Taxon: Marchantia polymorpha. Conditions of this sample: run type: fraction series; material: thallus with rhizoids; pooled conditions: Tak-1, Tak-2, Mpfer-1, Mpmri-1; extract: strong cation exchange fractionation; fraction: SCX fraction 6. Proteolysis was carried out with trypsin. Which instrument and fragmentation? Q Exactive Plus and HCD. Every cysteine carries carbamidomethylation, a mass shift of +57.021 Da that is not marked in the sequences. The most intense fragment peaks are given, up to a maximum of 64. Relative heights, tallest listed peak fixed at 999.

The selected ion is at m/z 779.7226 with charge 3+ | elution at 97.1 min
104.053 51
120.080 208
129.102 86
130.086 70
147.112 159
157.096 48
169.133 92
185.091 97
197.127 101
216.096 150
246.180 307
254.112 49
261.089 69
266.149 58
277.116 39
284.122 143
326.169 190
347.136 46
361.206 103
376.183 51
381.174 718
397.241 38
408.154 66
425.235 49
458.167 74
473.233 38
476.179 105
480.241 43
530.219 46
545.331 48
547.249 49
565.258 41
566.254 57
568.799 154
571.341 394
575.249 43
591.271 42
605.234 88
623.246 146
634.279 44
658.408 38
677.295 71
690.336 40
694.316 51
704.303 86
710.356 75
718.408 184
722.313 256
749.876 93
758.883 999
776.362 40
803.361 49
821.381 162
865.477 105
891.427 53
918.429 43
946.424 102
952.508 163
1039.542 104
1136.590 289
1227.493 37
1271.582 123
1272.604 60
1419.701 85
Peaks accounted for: 147.112 y1 +K, 246.180 y2 +V, 361.206 y3 +D, 571.341 y5 +PI, 718.408 y6 +F, 865.477 y7 +F, 952.508 y8 +S, 1039.542 y9 +S, 1136.590 y10 +P, 568.799 y10++, 1419.701 y13 +PAD, 710.356 y13++, 758.883 y14++ +P, 216.096 b3 +SGA, 347.136 b4 +M, 476.179 b5 +E, 623.246 b6 +F, 722.313 b7 +V, 821.381 b8 +V, 918.429 b9 +P, 129.102 y1-H2O, 130.086 y1-NH3, 749.876 y14-H2O++, 458.167 b5-H2O, 605.234 b6-H2O, 704.303 b7-H2O, 694.316 a7, 157.096 internal PS-CO, 169.133 internal VP-CO, 185.091 internal PS, 197.127 internal VP, 261.089 internal ME, 266.149 internal PPA, 277.116 internal EF, 284.122 internal PAD, 326.169 internal PID, 376.183 internal EFV, 381.174 internal PPAD, 408.154 internal MEF, 425.235 internal PIDV, 473.233 internal FPID, 565.258 internal PPADPS, 566.254 internal PSSFF, 104.053 M immonium, 120.080 F immonium
Proposed sequence: SGAMEFVVPPADPSSFFPIDVK - 0.99
Mods: none
Mass error: +2.6 ppm
Backbone bonds with an ion: 16 of 21
Neutral mass: 2336.146 Da
Residues whose order the peaks leave open: S1-A3, P10-D12, P18-I19